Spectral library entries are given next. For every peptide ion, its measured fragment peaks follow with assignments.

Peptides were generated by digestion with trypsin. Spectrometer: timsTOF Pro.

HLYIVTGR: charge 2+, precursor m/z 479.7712
223.152 ... 3 <a2>
249.160 ... 5
251.146 ... 7 <b2>
277.151 ... 8 <internal-LY>
298.152 ... 3
316.160 ... 4 <y3-NH3>
333.183 ... 8 <y3>
390.231 ... 7 <internal-LYI>
395.753 ... 2
396.202 ... 7 <b3-H2O>
414.207 ... 4 <b3>
432.252 ... 15 <y4>
467.296 ... 2
470.758 ... 2 <precursor-H2O^2>
471.266 ... 2 <precursor-NH3^2>
499.295 ... 3
501.303 ... 3
527.319 ... 2 <y5-H2O>
528.296 ... 4
545.338 ... 16 <y5>
546.333 ... 6
568.219 ... 3
581.340 ... 3
598.357 ... 3
601.359 ... 3
664.375 ... 6
690.383 ... 4 <y6-H2O>
690.409 ... 3
691.369 ... 3 <y6-NH3>
708.394 ... 100 <y6>
710.423 ... 2
773.353 ... 2
777.469 ... 4
803.467 ... 2 <y7-H2O>
806.736 ... 2
821.479 ... 65 <y7>
823.463 ... 2
831.463 ... 3
832.468 ... 4
845.378 ... 2
How sure: 99%